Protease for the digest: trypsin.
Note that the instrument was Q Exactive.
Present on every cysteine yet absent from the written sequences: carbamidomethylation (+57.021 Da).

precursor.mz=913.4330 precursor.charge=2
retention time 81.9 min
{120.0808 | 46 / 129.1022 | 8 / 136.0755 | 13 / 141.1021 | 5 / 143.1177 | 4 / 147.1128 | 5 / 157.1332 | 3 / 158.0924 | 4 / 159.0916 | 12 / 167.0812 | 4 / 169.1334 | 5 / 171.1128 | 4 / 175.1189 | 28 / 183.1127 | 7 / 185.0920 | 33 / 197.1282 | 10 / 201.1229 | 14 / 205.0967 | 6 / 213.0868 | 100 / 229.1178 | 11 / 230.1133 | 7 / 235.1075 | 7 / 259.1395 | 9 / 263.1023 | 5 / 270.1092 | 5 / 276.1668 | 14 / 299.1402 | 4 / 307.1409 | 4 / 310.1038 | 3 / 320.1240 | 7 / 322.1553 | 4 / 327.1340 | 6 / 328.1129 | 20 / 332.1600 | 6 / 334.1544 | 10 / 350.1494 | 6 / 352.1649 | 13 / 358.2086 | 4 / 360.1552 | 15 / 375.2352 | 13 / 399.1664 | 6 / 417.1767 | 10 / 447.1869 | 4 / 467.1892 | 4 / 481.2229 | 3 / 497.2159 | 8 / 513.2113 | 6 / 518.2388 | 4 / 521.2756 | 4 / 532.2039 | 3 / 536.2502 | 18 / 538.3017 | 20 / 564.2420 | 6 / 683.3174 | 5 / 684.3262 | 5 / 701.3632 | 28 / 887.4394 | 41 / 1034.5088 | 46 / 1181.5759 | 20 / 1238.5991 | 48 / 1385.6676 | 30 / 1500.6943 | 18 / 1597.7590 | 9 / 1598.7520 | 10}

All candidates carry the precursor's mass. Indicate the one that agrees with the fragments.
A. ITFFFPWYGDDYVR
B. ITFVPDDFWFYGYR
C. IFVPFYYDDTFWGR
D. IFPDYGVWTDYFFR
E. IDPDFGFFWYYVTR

Select E (IDPDFGFFWYYVTR). Ion types: b and y; matched: 1 for A, 1 for B, 1 for C, 2 for D and 13 for E.

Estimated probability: 0.99
Peaks accounted for: y(1) 175.1189; y(2) 276.1668; y(3) 375.2352; y(4) 538.3017; y(5) 701.3632; y(6) 887.4394; y(7) 1034.5088; y(8) 1181.5759; y(9) 1238.5991; y(10) 1385.6676; y(11) 1500.6943; y(12) 1597.7590; b(2) 229.1178; y(1)-NH3 158.0924; y(2)-NH3 259.1395; y(3)-NH3 358.2086; y(4)-NH3 521.2756; a(2) 201.1229; int. DP-CO 185.0920; int. FG 205.0967; int. DP 213.0868; int. DF-CO 235.1075; int. DF 263.1023; int. YY-CO 299.1402; int. DFG 320.1240; int. WY-CO 322.1553; int. YY 327.1340; int. DPD 328.1129; int. FW 334.1544; int. WY 350.1494; int. FGF 352.1649; int. PDF 360.1552; int. PDFG 417.1767; int. DFGF 467.1892; int. FFW 481.2229; int. FWY 497.2159; int. WYY 513.2113; int. PDFGF 564.2420; immonium F 120.0808; immonium Y 136.0755; immonium W 159.0916; y(12) M+1 1598.7520